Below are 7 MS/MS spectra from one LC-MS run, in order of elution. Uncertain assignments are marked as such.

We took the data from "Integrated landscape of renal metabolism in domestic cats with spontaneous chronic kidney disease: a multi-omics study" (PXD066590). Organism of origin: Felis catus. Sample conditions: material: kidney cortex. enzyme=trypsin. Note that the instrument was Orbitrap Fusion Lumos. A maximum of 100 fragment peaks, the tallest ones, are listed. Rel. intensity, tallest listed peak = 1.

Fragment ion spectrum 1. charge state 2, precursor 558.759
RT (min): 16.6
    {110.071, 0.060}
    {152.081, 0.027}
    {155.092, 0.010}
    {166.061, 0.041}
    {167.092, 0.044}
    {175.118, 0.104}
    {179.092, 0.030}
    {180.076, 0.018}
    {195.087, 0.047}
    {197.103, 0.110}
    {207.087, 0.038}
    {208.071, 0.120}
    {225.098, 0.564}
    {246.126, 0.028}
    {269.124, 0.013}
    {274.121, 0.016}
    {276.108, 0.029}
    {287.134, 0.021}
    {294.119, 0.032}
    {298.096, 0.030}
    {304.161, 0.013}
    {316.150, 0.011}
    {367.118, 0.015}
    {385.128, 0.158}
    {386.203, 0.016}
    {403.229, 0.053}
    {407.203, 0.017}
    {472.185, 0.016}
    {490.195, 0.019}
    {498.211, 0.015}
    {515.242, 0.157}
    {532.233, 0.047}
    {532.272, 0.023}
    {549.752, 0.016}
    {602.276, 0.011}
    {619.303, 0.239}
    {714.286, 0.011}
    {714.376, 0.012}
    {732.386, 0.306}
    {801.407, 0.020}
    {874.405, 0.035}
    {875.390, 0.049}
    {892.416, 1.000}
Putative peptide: SHC(+57.02)ISEVER (99%)
Matched intensity: 86%
Measured neutral mass: 1115.503 Da
Stretches of unproven order: none
Matched peaks: y1 at 175.118, y2 at 304.161, y3 at 403.229, y4 at 532.272, y5 at 619.303, y6 at 732.386, y7 at 892.416, y8 2+ at 515.242, b2 at 225.098, b3 at 385.128, b4 at 498.211, b6 at 714.286, y2-NH3 at 287.134, y3-NH3 at 386.203, y5-NH3 at 602.276, y6-H2O at 714.376, y7-H2O at 874.405, y7-NH3 at 875.390, b2-H2O at 207.087, b3-H2O at 367.118, a2 at 197.103, prec-H2O 2+ at 549.752, internal C(+57.02)I-CO at 246.126, internal C(+57.02)I at 274.121, internal HC(+57.02) at 298.096, internal SEV at 316.150, internal C(+57.02)ISE at 490.195, imm. H at 110.071

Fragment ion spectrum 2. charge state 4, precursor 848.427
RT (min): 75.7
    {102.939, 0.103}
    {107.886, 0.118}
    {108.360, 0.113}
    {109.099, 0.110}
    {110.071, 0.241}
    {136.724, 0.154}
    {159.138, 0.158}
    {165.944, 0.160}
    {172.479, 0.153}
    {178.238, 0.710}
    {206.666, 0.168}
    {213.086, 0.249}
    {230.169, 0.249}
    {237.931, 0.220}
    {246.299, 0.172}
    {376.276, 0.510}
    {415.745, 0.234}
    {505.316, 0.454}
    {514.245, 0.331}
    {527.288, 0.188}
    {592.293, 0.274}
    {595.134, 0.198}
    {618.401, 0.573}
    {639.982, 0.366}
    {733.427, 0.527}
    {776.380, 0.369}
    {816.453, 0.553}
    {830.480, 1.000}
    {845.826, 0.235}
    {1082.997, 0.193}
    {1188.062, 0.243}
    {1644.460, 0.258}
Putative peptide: (+229.16)-SVEAC(+57.02)HNVGLLAHDGQVNEDGQPDLEK(+229.16) isolated at M+1 (90%)
Matched intensity: 59%
Measured neutral mass: 3389.679 Da (M+1 peak)
Stretches of unproven order: S1-C5, H6-N7, V8-G9, L10-Q16, V17-D20, G21-Q22
Matched peaks: y1 at 376.276, y2 at 505.316, y3 at 618.401, y4 at 733.427, y5 at 830.480, y5 2+ at 415.745, b5 at 776.380, b7 2+ at 514.245, b9 2+ at 592.293, b16 3+ at 639.982, b20 2+ at 1188.062, internal PD at 213.086, imm. H at 110.071, cleaved tag at 230.169

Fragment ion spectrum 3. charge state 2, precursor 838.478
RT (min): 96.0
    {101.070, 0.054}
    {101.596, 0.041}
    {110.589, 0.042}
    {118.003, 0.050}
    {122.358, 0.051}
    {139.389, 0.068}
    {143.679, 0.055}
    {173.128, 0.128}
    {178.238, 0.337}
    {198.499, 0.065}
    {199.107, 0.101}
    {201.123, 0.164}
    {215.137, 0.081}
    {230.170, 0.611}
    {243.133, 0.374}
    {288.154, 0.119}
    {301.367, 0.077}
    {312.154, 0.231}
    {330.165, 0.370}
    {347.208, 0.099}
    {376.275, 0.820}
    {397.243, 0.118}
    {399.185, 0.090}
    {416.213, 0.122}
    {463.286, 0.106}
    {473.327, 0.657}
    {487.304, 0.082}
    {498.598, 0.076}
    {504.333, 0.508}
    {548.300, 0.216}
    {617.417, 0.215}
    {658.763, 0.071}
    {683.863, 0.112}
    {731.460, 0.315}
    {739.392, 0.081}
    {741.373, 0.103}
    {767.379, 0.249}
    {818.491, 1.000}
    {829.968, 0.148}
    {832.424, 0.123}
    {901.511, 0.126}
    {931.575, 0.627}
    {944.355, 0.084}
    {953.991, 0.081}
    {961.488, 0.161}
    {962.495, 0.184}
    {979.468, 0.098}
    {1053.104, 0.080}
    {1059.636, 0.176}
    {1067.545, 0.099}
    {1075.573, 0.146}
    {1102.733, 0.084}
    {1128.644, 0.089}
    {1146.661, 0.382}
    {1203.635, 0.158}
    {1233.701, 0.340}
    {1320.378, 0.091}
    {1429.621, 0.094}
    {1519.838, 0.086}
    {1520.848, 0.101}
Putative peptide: (+229.16)-NFGIGQDIQ(+0.98)PK(+229.16) (75%); alternatively (+229.16)-NFGIGQ(+0.98)DIQPK(+229.16) (5%)
These differ only in where the modification sits.
Measured neutral mass: 1674.941 Da
Matched peaks (top candidate): y1 at 376.275, y2 at 473.327, y8 at 1128.644, b3 at 548.300, b7 at 961.488, a2 at 463.286, prec-NH3 2+ at 829.968, imm. Q at 101.070, cleaved tag at 230.170, b7 isotope at 962.495

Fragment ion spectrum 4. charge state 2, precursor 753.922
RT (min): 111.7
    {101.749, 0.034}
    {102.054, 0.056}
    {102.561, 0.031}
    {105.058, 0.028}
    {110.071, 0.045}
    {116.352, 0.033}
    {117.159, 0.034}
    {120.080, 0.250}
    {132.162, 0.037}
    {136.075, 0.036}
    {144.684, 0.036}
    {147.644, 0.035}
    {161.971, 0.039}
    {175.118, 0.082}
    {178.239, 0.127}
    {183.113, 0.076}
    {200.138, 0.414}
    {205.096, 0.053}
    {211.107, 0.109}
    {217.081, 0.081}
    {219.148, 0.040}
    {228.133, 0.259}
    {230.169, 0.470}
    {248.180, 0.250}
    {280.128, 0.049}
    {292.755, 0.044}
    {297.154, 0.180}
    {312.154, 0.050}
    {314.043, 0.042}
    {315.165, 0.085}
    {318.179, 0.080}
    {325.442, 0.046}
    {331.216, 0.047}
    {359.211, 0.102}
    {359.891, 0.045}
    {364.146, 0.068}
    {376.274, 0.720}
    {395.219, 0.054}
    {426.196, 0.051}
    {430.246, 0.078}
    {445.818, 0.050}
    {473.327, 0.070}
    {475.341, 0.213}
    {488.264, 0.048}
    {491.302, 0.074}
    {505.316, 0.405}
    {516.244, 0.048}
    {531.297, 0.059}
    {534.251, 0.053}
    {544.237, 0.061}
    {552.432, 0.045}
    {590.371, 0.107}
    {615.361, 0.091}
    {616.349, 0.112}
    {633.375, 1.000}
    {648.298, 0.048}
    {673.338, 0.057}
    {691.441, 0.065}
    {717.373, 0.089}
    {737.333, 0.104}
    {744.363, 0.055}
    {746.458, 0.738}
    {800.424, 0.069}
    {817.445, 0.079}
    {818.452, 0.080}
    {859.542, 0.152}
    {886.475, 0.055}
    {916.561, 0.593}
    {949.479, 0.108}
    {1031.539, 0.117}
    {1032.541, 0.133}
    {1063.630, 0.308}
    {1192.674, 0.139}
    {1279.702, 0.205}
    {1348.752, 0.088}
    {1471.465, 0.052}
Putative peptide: NLSEFGLIQEK(+229.16) (99%)
Matched intensity: 66%
Measured neutral mass: 1505.829 Da
Stretches of unproven order: N1-L2
Matched peaks: y1 at 376.274, y2 at 505.316, y3 at 633.375, y4 at 746.458, y5 at 859.542, y6 at 916.561, y7 at 1063.630, y8 at 1192.674, y9 at 1279.702, b2 at 228.133, b3 at 315.165, b6 at 648.298, y3-H2O at 615.361, y3-NH3 at 616.349, b2-NH3 at 211.107, b3-H2O at 297.154, b4-H2O at 426.196, a2 at 200.138, internal FG at 205.096, internal SE at 217.081, internal FGL at 318.179, internal SEF at 364.146, imm. E at 102.054, imm. F at 120.080, cleaved tag at 230.169

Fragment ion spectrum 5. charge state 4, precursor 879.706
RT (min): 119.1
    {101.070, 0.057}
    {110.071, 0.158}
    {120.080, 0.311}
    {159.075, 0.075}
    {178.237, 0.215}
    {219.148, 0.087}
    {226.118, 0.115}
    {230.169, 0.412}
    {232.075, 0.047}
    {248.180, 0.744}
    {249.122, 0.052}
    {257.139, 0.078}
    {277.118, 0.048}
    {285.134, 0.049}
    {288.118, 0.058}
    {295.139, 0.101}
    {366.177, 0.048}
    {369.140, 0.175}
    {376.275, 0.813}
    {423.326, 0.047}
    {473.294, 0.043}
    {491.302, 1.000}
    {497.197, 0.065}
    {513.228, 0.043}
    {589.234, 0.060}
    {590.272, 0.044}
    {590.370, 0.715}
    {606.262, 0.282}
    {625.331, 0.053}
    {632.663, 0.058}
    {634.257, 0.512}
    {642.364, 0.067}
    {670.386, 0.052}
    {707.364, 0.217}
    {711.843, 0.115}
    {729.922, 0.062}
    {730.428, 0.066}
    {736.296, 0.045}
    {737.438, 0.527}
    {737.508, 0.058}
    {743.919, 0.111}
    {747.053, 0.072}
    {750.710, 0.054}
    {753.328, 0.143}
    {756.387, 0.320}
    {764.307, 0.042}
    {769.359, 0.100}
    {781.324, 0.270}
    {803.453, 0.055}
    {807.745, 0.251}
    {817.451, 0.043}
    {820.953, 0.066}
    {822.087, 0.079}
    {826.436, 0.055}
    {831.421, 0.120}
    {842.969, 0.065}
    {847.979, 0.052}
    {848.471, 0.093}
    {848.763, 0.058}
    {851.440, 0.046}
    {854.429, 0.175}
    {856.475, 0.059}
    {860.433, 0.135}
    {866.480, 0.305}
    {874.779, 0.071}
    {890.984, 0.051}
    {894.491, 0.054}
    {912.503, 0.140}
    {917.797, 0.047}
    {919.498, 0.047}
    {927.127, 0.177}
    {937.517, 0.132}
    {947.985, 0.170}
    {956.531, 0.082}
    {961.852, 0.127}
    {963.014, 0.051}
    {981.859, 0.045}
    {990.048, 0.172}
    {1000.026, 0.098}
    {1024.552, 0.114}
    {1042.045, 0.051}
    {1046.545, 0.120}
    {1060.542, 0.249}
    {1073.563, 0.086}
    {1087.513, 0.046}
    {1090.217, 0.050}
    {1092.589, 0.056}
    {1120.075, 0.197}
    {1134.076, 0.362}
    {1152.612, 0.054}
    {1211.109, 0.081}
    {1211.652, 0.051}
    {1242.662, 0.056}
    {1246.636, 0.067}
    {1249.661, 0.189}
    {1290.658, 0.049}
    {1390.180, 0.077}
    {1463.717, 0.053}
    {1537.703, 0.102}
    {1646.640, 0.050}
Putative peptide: (+229.16)-QEQQ(-17.03)HFPSLDDK(+229.16)PQFPGASAEFVDK(+229.16) (25%); alternatively (+229.16)-Q(-17.03)EQQHFPSLDDK(+229.16)PQFPGASAEFVDK(+229.16) (25%); alternatively (+229.16)-QEQ(-17.03)QHFPSLDDK(+229.16)PQFPGASAEFVDK(+229.16) (25%)
These differ only in where the modification sits.
Measured neutral mass: 3514.795 Da
Matched peaks (top candidate): y1 at 376.275, y2 at 491.302, y3 at 590.370, y4 at 737.438, y5 at 866.480, y6 at 937.517, y7 at 1024.552, y9 at 1152.612, y10 at 1249.661, y10 2+ at 625.331, y14 2+ at 990.048, b10 2+ at 711.843, b11 at 1537.703, b11 2+ at 769.359, b12 2+ at 947.985, b14 2+ at 1060.542, b14 3+ at 707.364, b15 2+ at 1134.076, b15 3+ at 756.387, b17 2+ at 1211.109, b17 3+ at 807.745, b18 2+ at 1246.636, b18 3+ at 831.421, b19 3+ at 860.433, b21 2+ at 1390.180, b21 3+ at 927.127, b22 2+ at 1463.717, y2-H2O at 473.294, y5-H2O at 848.471, y6-H2O at 919.498, internal AS at 159.075, internal PQ at 226.118, internal EF-CO at 249.122, internal HF-CO at 257.139, internal EF at 277.118, internal HF at 285.134, internal SAE at 288.118, internal EQQ(-17.03) at 369.140, internal PGASAE at 513.228, imm. Q at 101.070, imm. H at 110.071, imm. F at 120.080, cleaved tag at 230.169

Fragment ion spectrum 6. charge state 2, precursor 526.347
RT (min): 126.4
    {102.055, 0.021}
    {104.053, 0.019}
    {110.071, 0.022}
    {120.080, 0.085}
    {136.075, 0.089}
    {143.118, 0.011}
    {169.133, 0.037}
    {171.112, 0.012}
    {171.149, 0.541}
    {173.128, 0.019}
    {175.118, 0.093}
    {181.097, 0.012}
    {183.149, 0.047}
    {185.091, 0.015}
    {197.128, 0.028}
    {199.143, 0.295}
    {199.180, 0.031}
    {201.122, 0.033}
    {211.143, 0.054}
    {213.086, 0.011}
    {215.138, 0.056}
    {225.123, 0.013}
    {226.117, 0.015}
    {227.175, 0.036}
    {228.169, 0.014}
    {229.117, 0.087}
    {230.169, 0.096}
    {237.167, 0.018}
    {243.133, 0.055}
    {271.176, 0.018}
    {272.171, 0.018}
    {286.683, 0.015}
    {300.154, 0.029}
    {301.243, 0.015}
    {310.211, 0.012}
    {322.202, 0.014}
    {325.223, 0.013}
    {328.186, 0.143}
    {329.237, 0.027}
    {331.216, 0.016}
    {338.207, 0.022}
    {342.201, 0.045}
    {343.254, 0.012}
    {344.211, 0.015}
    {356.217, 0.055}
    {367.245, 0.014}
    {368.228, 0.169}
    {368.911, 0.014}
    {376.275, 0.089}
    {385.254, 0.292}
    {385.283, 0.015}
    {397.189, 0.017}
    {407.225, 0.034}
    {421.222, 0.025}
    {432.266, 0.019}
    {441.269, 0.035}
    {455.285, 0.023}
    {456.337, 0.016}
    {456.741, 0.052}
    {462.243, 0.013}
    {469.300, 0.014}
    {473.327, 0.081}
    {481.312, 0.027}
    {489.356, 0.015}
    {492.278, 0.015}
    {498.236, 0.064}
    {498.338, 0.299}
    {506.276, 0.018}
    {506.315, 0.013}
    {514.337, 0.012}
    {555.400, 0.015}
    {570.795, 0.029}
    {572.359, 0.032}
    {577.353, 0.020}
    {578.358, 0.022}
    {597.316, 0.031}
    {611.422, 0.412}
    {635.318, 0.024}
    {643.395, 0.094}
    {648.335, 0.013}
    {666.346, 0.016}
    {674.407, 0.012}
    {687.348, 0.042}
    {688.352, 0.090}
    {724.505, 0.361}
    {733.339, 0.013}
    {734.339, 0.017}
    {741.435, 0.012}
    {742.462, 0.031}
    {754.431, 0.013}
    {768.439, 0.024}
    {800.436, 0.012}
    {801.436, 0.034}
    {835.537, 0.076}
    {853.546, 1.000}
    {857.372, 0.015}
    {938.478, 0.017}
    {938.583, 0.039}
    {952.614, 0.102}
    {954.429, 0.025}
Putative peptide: VVELLLPIR (99%)
Matched intensity: 70%
Measured neutral mass: 1050.679 Da
Stretches of unproven order: P7-I8
Matched peaks: y1 at 175.118, y3 at 385.254, y4 at 498.338, y5 at 611.422, y6 at 724.505, y7 at 853.546, y8 at 952.614, b2 at 199.143, b3 at 328.186, b4 at 441.269, y2-NH3 at 271.176, y3-H2O at 367.245, y3-NH3 at 368.228, y4-NH3 at 481.312, y7-H2O at 835.537, a2 at 171.149, internal LP-CO at 183.149, internal LL-CO at 199.180, internal VE-CO at 201.122, internal LP at 211.143, internal EL-CO at 215.138, internal EL-H2O at 225.123, internal LL at 227.175, internal VE at 229.117, internal EL at 243.133, internal ELL-H2O at 338.207, internal VEL at 342.201, internal ELL at 356.217, internal VELL at 455.285, internal ELLL at 469.300, imm. E at 102.055

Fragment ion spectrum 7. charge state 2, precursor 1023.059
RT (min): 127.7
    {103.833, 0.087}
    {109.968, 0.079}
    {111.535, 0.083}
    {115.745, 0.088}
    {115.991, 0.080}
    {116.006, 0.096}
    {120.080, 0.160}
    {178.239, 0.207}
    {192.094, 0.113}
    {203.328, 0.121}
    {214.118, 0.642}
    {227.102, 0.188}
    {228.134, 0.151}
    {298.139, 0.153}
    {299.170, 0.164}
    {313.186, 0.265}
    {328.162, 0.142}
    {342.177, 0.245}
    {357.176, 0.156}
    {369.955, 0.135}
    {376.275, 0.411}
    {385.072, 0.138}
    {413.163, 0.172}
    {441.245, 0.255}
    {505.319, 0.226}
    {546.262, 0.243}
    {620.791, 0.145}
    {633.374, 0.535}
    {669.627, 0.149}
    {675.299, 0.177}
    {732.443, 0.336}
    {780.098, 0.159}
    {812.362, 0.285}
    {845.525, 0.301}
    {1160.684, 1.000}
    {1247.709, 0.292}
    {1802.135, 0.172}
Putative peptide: VNVQLDESPAFLVQEK(+229.16) (99%)
Matched intensity: 60%
Measured neutral mass: 2044.103 Da
Stretches of unproven order: V1-N2, L5-E7, P9-F11
Matched peaks: y1 at 376.275, y2 at 505.319, y3 at 633.374, y4 at 732.443, y5 at 845.525, y8 at 1160.684, y9 at 1247.709, b2 at 214.118, b3 at 313.186, b4 at 441.245, internal VQ at 228.134, internal NVQ at 342.177, internal QLD at 357.176, imm. F at 120.080